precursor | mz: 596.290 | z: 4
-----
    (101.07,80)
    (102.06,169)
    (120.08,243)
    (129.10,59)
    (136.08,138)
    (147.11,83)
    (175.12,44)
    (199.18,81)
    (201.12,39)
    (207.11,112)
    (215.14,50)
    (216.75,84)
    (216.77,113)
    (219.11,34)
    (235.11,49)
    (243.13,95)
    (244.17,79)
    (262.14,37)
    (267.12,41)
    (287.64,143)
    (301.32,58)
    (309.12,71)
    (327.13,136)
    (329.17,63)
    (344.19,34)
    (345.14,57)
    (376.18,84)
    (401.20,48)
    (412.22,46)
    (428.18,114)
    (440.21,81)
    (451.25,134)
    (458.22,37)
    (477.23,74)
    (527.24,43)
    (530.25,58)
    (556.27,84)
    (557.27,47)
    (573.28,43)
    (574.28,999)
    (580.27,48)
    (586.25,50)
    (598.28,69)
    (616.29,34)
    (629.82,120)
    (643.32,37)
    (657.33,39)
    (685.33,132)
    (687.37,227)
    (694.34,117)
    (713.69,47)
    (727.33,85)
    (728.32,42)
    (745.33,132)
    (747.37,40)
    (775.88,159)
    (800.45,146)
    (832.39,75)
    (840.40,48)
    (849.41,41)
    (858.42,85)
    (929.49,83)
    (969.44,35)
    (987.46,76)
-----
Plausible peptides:
* DEARNVFYELEDVRDIQDR (prob. 0.90)
Modified residues: none
Molecular formula: C101H156N30O37
Share of listed intensity explained: 27%
Cleavages seen: 8 of 18
From protein: SRC kinase signaling inhibitor 1 (Srcin1, Q9QWI6)
Observed mass: 2381.131 Da
Order not fixed by the main ion series: D1-N5, E11-D12, V13-D18
Annotated peaks: Q immonium = 101.07; E immonium = 102.06; F immonium = 120.08; Y immonium = 136.08; y1 = 175.12; y7(2+) = 451.25; y9(2+) = 573.28; b5 = 586.25; y10(2+) = 629.82; a6 = 657.33; b6 = 685.33; y11(2+) = 694.34; y12(2+) = 775.88; b7 = 832.39; y13-18(2+) = 840.40; y13(2+) = 849.41
Probably co-isolated: ESQISAEIELLPTNDK [z=3] - y1 = 147.11; y2 = 262.14; b3 = 345.14; y3 = 376.18; b4 = 458.22; y4 = 477.23; y5 = 574.28; b6 = 616.29; y6 = 687.37; b7 = 745.33; y7 = 800.45; b8 = 858.42; y8 = 929.49; b9 = 987.46

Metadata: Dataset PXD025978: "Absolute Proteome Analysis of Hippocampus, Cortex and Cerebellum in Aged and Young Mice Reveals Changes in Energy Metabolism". Organism of origin: Mus musculus. The proteins had been digested by trypsin. These are HCD spectra acquired on Q Exactive HF.